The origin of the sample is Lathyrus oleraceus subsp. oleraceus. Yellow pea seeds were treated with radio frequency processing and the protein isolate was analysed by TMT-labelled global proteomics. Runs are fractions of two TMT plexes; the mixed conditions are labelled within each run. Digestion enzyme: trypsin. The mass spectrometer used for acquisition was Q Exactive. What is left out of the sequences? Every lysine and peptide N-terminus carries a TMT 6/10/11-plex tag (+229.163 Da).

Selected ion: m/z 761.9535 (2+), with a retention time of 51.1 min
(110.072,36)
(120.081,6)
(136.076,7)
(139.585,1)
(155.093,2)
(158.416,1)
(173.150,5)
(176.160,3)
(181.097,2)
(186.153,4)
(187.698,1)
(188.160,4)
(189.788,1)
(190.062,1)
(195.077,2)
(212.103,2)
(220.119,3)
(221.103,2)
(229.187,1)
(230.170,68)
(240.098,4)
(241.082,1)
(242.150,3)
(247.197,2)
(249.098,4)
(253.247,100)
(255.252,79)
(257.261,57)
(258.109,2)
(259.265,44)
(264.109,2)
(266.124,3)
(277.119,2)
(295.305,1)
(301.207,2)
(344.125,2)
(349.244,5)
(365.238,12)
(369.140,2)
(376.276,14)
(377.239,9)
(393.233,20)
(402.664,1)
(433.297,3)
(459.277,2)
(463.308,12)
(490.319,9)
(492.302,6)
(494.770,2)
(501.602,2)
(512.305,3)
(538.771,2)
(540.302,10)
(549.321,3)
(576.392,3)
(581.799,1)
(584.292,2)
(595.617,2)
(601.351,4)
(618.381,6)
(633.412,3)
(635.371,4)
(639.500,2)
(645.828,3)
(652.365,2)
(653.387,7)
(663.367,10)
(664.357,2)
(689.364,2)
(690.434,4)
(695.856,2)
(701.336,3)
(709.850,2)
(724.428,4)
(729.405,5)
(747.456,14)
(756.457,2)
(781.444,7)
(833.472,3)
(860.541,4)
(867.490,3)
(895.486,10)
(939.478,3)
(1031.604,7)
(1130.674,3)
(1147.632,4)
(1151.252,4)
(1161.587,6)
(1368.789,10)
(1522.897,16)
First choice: YVGNLGGGLSK 99%
Molecular formula: C63[13C]8H117N15[15N]2O19
Error: +0.2 ppm
Neutral mass: 1521.892 Da
Residues whose order the peaks leave open: none
Peak assignments: 230.170 = intact tag, 393.233 = b1, 1522.897 = precursor, 376.276 = y1, 747.456 = y6, 365.238 = a1, 463.308 = y2, 663.367 = b4, 1031.604 = y9, 136.076 = imm(Y), 492.302 = b2, 1147.632 = b10, 690.434 = y5, 635.371 = a4, 860.541 = y7, 633.412 = y4, 576.392 = y3, 833.472 = b6, 1130.674 = y10, 549.321 = b3